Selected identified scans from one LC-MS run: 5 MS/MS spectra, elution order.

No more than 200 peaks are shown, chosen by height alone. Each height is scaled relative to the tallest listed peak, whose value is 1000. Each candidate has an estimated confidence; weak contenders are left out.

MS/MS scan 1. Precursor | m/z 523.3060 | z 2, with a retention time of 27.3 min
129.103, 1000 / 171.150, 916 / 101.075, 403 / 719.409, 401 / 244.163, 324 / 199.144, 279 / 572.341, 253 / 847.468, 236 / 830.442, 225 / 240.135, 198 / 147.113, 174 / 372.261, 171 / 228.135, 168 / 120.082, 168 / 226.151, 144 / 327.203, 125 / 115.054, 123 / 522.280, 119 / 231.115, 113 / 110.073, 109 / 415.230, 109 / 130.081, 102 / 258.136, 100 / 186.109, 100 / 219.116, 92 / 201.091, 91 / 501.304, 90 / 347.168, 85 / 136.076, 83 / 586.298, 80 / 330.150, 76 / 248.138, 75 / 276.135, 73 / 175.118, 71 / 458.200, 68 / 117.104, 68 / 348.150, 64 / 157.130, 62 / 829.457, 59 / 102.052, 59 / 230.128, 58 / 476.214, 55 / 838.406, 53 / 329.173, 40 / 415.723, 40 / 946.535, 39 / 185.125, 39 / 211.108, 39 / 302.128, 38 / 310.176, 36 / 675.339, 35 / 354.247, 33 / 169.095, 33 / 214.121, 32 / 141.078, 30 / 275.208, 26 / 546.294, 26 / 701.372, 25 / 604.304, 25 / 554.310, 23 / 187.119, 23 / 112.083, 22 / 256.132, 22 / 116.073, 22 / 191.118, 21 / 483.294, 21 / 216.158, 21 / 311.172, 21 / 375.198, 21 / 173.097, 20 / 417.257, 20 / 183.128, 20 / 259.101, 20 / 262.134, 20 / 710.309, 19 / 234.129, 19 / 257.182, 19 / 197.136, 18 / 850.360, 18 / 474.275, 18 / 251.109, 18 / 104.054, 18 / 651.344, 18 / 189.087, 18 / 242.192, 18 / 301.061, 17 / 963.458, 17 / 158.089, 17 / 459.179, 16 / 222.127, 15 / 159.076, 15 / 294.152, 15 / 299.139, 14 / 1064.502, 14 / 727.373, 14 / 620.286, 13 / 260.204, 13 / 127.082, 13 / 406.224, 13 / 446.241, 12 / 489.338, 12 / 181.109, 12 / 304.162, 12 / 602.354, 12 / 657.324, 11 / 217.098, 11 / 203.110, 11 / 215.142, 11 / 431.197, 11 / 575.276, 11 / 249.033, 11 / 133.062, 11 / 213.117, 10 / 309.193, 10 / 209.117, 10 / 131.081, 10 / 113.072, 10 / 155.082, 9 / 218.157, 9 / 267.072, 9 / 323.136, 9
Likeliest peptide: VVQFAEKPK
Estimated probability: 99%
Close rivals: none close
Neutral mass: 1044.597 Da
Peak identities:
imm(F)	120.082
y1-H2O	129.103
y1	147.113
a2	171.150
b2	199.144
int(VQ)	228.135
y2	244.163
int(QF-CO)	248.138
int(QF)	276.135
b3-H2O	309.193
b3-NH3	310.176
b3	327.203
y3-H2O	354.247
y3	372.261
y7-H2O++	415.230
y7-NH3++	415.723
int(VQFA)	446.241
b4	474.275
int(QFAE)	476.214
y4-H2O	483.294
y4	501.304
y5	572.341
b6-NH3	657.324
y6	719.409
y7-H2O	829.457
y7-NH3	830.442
y7	847.468
y8	946.535

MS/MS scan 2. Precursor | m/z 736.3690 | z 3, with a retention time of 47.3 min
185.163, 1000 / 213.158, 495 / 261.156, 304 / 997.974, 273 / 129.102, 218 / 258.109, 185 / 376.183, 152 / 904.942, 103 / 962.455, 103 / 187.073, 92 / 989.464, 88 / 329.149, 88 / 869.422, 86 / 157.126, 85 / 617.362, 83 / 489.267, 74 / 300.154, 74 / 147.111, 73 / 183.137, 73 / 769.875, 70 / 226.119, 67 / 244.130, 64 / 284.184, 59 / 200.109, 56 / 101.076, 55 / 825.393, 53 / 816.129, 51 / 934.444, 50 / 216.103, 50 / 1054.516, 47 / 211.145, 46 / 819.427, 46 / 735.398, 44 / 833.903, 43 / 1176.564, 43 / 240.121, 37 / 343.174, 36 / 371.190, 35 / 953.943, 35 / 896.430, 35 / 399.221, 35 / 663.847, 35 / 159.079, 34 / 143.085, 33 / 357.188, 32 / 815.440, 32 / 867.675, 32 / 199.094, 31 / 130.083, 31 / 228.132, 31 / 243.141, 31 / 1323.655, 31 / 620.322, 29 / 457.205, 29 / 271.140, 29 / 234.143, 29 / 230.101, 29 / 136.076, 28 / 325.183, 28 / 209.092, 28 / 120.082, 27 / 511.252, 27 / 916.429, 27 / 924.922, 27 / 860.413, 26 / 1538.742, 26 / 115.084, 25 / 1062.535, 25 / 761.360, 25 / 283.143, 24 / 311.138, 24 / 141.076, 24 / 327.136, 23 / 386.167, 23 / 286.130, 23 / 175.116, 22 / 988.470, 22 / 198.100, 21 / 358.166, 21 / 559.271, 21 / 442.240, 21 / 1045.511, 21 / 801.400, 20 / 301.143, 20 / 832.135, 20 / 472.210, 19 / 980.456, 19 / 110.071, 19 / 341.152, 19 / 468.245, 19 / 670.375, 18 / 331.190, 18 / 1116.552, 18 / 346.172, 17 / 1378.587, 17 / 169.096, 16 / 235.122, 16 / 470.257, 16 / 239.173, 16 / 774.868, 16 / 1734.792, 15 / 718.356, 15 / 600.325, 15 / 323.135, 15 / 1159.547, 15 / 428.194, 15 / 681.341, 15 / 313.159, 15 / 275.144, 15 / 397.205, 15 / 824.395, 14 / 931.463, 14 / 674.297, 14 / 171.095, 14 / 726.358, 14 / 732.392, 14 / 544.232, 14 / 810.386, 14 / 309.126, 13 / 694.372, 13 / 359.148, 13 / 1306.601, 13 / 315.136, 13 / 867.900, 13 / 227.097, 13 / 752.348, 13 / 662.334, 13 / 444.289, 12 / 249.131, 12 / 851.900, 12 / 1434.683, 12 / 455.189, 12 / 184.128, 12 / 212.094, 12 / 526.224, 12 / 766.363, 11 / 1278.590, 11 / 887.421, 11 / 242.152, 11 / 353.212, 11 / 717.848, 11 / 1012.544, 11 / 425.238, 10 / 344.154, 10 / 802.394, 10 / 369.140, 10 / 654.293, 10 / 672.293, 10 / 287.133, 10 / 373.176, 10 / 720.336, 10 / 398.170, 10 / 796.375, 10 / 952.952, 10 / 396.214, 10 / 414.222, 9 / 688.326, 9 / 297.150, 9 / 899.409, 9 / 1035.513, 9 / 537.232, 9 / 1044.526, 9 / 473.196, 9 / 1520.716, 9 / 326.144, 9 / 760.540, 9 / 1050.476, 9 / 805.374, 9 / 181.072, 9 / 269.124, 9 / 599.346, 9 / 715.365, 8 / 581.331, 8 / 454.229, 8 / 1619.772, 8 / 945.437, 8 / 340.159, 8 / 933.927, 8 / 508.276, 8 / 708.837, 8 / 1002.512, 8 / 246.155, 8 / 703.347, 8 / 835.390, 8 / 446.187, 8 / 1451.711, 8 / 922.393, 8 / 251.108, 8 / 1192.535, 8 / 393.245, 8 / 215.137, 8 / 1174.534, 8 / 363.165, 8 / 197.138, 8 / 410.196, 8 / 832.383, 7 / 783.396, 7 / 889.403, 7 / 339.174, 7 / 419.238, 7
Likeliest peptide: VLADAAQSQFNKDSDKIDNK
Estimated probability: 99%
Close rivals: none close
Protein match: Uncharacterized protein (KY290_023828, A0ABQ7UP06)
Position in protein: 36-55
Organism: Solanum tuberosum
Neutral mass: 2206.085 Da
Peak identities:
imm(F)	120.082
y1-H2O	129.102
y1	147.111
a2	185.163
int(AD)	187.073
b2	213.158
y2-NH3	244.130
int(ADA)	258.109
y2	261.156
int(AQS-H2O)	269.124
int(AAQ)	271.140
int(AQS)	287.133
int(LAD)	300.154
int(QSQ-H2O)	326.144
int(QSQ)	344.154
y3-H2O	358.166
int(SQF)	363.165
int(LADA)	371.190
y3	376.183
int(DAAQ)	386.167
b4	399.221
int(KDSD)	446.187
b5	470.257
y4	489.267
y5-H2O	599.346
y5-NH3	600.325
y5	617.362
y11++	662.334
y19+++	703.347
y6-NH3	715.365
y12-NH3++	717.848
y12++	726.358
y6	732.392
y13-NH3++	761.360
y13++	769.875
y7-H2O	801.400
y7	819.427
y14-NH3++	825.393
y14++	833.903
y15-H2O++	860.413
y15++	869.422
y16-NH3++	896.430
y16++	904.942
y8-H2O	916.429
y8	934.444
y17-NH3++	953.943
y17++	962.455
y18-NH3++	989.464
y18++	997.974
y9-H2O	1044.526
y9-NH3	1045.511
y19++	1054.516
y9	1062.535
y10-NH3	1159.547
y11	1323.655
y12-NH3	1434.683
y12	1451.711
y13-H2O	1520.716
y13	1538.742

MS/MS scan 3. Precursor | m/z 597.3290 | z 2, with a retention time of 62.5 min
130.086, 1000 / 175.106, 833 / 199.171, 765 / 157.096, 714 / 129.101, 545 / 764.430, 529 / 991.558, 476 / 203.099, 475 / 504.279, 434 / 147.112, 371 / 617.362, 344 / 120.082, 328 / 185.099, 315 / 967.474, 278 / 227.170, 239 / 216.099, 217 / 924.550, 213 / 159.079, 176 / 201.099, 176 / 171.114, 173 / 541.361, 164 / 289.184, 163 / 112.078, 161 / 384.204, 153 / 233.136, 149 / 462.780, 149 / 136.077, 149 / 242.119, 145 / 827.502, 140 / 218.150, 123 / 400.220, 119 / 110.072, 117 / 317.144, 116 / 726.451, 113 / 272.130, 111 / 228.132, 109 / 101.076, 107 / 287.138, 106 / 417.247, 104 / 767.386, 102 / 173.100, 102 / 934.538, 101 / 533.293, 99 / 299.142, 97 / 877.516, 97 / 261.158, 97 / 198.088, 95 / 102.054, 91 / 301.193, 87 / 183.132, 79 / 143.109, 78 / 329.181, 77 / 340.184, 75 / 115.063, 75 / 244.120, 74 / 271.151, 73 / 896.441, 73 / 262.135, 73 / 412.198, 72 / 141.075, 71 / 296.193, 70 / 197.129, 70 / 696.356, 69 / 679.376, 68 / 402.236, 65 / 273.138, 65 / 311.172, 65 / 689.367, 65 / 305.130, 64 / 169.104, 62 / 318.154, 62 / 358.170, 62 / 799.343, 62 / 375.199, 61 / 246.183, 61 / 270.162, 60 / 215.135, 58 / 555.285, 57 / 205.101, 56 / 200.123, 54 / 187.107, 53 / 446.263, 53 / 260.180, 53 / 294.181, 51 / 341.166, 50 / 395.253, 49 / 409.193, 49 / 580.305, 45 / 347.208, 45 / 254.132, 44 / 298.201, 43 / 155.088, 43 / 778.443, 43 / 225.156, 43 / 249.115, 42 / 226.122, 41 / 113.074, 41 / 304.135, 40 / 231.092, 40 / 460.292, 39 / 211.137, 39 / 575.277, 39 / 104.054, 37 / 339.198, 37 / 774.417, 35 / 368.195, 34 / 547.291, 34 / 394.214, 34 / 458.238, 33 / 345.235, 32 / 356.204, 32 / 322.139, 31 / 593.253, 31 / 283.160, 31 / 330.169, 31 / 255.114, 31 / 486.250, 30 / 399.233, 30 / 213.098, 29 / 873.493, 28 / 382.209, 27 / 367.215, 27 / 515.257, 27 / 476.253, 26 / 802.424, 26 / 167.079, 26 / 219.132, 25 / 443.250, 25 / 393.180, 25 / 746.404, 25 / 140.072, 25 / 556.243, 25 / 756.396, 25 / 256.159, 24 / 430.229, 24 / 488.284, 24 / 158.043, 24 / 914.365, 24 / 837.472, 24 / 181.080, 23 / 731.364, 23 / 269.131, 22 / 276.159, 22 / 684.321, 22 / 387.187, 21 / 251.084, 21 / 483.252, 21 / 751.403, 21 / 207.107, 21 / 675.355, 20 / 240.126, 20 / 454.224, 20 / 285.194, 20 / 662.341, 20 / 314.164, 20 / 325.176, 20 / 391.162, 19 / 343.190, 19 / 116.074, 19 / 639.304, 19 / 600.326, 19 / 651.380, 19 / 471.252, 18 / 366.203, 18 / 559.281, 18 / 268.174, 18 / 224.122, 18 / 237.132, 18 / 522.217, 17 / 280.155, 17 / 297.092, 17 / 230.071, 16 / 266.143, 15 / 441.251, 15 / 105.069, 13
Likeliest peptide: TTGGLFLSQAAK
Estimated probability: 99%
Close rivals: none close
Neutral mass: 1192.643 Da
Peak identities:
imm(F)	120.082
y1-H2O	129.101
y1-NH3	130.086
y1	147.112
a2	175.106
int(TGG-H2O)	198.088
b2	203.099
int(TGG)	216.099
y2	218.150
int(GGL)	228.132
int(SQA)	287.138
y3	289.184
int(LSQ-H2O)	311.172
b4	317.144
int(LSQ)	329.181
int(SQAA)	358.170
y4-H2O	399.233
y4-NH3	400.220
a5	402.236
y4	417.247
b5	430.229
int(FLSQ)	476.253
y5	504.279
b6-H2O	559.281
y6-NH3	600.326
y6	617.362
y7	764.430
y8	877.516
y9	934.538
y10	991.558

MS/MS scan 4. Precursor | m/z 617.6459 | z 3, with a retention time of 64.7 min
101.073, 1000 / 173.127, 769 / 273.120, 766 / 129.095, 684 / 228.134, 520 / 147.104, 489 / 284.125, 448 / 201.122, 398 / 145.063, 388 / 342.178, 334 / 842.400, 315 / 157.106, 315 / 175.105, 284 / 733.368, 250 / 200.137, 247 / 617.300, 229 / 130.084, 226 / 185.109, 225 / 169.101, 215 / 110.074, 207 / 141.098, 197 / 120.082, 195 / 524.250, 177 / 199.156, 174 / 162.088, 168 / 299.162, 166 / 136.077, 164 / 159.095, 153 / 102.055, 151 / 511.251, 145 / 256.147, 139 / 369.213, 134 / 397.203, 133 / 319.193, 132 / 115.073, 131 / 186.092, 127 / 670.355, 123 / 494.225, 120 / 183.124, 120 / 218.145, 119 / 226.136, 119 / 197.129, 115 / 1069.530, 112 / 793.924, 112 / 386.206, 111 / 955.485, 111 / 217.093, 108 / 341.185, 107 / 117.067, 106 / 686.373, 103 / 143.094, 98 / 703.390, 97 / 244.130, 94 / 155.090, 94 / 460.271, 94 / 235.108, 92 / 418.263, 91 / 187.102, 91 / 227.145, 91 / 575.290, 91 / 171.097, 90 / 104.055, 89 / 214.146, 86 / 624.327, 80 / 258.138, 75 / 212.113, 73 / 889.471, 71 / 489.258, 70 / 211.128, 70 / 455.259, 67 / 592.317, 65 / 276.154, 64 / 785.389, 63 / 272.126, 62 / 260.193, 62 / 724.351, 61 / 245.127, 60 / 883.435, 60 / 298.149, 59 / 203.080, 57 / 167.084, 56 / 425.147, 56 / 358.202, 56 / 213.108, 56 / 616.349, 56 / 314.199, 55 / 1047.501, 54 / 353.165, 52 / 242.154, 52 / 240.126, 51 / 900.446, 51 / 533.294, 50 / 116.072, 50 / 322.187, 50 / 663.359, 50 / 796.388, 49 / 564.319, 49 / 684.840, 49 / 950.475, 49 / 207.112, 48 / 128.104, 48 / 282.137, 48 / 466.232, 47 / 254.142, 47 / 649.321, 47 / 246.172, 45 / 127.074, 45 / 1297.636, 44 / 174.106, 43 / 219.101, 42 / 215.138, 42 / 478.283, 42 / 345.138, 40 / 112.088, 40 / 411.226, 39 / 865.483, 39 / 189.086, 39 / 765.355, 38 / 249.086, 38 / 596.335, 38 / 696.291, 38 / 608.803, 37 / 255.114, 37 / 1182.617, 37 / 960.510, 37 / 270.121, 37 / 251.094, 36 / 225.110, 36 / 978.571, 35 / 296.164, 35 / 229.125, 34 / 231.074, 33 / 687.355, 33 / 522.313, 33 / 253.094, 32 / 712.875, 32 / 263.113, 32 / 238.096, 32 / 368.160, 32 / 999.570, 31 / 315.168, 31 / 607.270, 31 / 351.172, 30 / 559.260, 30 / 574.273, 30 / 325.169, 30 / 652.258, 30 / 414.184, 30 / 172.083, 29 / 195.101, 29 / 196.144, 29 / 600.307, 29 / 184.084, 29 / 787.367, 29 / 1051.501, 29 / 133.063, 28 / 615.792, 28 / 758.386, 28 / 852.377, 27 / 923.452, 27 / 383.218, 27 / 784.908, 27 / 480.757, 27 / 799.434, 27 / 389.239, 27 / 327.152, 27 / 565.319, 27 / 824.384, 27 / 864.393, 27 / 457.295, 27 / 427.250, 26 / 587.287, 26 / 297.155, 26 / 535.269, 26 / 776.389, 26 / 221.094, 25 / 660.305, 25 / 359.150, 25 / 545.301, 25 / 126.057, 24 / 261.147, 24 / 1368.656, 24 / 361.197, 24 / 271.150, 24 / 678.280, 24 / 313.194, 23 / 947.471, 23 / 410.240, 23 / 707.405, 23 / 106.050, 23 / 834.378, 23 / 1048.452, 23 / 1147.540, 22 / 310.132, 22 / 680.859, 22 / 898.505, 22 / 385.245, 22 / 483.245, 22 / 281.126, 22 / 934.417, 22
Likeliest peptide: SGQLPADLNIGDHDVTAK
Estimated probability: 99%
Close rivals: none close
Neutral mass: 1849.916 Da
Peak identities:
imm(H)	110.074
a2	117.067
b2	145.063
y2-NH3	201.122
a3	245.127
b3-H2O	255.114
b3	273.120
int(PAD)	284.125
y3	319.193
b4	386.206
int(QLPA)	410.240
y4	418.263
b5-NH3	466.232
int(PADLN)	511.251
y5	533.294
y10++	535.269
y12++	649.321
y6	670.355
y13++	684.840
y14-H2O++	724.351
y14++	733.368
y7	785.389
y8-H2O	824.384
y8	842.400
y9	955.485
y10-H2O	1051.501
y10	1069.530
y11	1182.617
y12	1297.636
y13	1368.656

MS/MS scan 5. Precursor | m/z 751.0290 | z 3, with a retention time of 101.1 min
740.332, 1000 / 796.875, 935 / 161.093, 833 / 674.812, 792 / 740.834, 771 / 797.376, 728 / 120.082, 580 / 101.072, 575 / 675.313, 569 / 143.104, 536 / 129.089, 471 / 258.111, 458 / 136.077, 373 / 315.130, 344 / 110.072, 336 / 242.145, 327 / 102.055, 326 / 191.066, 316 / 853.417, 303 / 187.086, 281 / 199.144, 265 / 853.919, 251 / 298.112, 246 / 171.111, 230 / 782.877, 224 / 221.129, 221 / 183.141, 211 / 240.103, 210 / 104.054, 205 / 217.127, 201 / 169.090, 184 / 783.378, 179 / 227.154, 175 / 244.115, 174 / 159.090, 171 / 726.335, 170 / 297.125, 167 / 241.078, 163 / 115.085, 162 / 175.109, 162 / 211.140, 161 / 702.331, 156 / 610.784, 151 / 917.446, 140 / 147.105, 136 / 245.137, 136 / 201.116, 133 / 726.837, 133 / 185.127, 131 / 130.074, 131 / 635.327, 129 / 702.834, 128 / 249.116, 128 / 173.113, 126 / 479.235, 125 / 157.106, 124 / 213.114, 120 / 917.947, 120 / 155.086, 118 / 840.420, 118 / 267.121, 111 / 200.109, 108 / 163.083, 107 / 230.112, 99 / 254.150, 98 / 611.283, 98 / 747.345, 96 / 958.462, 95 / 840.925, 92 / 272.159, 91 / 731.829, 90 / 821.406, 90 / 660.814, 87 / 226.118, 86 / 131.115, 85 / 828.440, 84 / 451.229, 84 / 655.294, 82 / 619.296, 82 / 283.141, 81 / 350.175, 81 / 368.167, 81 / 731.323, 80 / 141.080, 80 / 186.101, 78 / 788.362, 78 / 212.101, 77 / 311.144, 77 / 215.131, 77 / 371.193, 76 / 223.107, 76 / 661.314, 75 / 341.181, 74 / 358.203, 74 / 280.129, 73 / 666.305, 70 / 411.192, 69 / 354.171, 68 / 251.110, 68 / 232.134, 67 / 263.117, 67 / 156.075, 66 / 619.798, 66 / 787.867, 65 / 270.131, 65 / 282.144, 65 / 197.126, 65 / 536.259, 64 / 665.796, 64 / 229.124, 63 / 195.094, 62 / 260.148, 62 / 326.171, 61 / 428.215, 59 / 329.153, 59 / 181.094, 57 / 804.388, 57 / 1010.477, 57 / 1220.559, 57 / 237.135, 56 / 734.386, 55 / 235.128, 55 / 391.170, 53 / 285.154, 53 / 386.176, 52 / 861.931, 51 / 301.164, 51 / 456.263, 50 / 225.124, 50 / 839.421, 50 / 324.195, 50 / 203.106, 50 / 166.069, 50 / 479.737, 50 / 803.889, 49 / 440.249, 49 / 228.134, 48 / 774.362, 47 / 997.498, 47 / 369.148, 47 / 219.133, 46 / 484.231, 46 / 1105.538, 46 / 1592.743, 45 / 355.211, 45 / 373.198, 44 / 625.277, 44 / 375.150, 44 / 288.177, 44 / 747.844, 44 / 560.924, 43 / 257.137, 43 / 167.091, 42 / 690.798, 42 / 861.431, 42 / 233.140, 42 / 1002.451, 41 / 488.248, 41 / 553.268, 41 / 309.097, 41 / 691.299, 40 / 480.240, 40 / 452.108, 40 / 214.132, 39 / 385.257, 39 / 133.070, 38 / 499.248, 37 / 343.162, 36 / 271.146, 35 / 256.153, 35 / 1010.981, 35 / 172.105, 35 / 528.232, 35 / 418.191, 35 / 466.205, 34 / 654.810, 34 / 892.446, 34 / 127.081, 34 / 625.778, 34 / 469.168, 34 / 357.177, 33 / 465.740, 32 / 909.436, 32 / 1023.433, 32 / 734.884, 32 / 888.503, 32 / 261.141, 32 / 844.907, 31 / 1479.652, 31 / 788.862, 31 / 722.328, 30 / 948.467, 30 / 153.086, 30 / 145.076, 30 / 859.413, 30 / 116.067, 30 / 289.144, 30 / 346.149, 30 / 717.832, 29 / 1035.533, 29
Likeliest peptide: VGQGHGVWHFDQMLLQEGAAA
Estimated probability: 99%
Close rivals: none close
Protein match: Ferritin (LOC102581985, M1AH14)
Position in protein: 231-251
Organism: Solanum tuberosum
Neutral mass: 2250.065 Da
Peak identities:
imm(Q)	101.072
imm(E)	102.055
imm(M)	104.054
imm(H)	110.072
imm(F)	120.082
imm(W)	159.090
y2	161.093
int(EGA)	258.111
b3	285.154
int(QEG)	315.130
int(LQE)	371.193
y5	418.191
int(LQEG)	428.215
b5	479.235
b5 iso1	480.240
b6	536.259
b10++	553.268
b11++	610.784
b11++ iso1	611.283
b7	635.327
b12-NH3++	666.305
b12++	674.812
b12++ iso1	675.313
b13-H2O++	731.323
b13-H2O++ iso1	731.829
b13++	740.332
b13++ iso1	740.834
b14-H2O++	787.867
b14-NH3++	788.362
b14-NH3++ iso1	788.862
b14++	796.875
b14++ iso1	797.376
b8	821.406
b15-NH3++	844.907
b15++	853.417
b15++ iso1	853.919
b16++	917.446
b16++ iso1	917.947
b9	958.462
b18++	1010.477
b18++ iso1	1010.981
b10	1105.538
b11	1220.559
b13	1479.652
b14	1592.743

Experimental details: Sample: Solanum tuberosum. The study compares tuber proteomes of potato cultivars and diploid Solanum hybrid clones that are highly resistant or susceptible to the soft-rot bacterium Dickeya solani. Tubers were wounded and inoculated with bacteria, mock-inoculated with water, or left intact, and sampled 8 hours later for label-free proteomics. Recorded for this sample: material: tuber tissue. Protease used: trypsin. Measurements were performed with Q Exactive as the instrument.